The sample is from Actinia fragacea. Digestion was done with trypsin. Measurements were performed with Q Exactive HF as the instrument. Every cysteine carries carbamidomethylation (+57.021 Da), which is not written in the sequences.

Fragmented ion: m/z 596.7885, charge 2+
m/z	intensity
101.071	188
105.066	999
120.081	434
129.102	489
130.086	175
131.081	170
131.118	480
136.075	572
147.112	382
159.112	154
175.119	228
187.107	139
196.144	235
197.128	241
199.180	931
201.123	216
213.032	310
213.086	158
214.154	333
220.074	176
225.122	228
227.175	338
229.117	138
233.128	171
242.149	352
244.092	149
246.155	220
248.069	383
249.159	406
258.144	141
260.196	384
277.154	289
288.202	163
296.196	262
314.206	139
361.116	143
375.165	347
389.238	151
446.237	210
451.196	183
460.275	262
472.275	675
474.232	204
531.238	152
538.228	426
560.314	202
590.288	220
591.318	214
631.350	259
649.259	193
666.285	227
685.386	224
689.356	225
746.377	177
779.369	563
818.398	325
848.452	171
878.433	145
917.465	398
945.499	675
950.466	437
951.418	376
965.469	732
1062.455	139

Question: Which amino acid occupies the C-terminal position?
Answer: Lysine [K].

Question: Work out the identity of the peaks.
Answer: y1 +K = 147.112, y3 +LE = 389.238, y4 +A = 460.275, y5 +M = 591.318, y8 +DNM = 951.418, b2 +LQ = 242.149, y1-H2O = 129.102, y1-NH3 = 130.086, y2-H2O = 258.144, y9-NH3 = 1062.455, y9-H2O²⁺ = 531.238, b2-NH3 = 225.122, a2 = 214.154, immonium Q = 101.071

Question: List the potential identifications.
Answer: LQDNMMALEK
How sure: 99%
Not ruled out: none found

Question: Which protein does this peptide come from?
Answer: dynamin GTPase (LOC116296181, A0A6P8I518, Actinia tenebrosa), residues 300 to 309.